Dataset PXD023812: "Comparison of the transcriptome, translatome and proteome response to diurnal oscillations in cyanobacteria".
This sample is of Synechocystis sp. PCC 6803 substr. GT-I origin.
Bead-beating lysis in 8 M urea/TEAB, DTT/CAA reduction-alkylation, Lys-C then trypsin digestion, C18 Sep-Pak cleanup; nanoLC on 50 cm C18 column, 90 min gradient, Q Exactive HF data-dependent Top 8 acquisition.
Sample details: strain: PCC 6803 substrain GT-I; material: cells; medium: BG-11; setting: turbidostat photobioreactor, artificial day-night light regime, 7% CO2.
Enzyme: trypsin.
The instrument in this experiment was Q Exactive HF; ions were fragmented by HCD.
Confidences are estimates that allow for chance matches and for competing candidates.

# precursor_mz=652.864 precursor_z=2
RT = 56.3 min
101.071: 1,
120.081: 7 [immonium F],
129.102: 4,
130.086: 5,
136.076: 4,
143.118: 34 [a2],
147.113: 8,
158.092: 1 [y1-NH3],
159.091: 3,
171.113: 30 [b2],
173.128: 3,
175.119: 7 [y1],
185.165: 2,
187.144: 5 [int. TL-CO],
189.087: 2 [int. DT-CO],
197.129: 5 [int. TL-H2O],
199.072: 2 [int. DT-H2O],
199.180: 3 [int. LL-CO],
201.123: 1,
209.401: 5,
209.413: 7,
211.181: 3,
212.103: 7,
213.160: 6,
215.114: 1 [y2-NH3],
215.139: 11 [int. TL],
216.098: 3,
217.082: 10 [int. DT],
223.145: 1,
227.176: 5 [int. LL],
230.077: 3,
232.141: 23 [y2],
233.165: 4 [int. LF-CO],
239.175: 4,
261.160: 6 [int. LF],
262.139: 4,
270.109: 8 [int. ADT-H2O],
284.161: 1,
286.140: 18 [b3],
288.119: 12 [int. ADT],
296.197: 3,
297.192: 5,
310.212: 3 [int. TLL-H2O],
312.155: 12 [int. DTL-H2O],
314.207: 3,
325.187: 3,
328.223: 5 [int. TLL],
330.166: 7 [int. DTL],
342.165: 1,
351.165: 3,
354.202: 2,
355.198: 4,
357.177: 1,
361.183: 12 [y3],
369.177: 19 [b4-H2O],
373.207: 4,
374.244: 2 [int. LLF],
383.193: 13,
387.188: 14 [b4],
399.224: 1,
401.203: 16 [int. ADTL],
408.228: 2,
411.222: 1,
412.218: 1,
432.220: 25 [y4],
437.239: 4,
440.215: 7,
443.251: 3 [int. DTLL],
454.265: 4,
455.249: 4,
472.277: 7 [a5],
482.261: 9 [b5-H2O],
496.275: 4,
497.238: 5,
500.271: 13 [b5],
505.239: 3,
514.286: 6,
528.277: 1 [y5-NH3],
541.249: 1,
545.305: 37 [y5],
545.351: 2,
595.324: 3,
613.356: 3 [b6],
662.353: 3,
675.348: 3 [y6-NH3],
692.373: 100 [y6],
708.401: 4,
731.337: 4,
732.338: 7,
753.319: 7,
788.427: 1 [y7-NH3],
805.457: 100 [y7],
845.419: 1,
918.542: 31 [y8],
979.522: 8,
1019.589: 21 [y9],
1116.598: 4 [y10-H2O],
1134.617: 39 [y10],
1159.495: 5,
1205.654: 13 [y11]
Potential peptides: {"VADTLLFLAEGR": "99%"}
Mods: none; Calculated mass: 1303.7136 Da; Intensity explained: 77%; Bond coverage: 11 of 11; Source protein: Catabolite gene activator protein (sll1371, P74171); Stretches of unproven order: none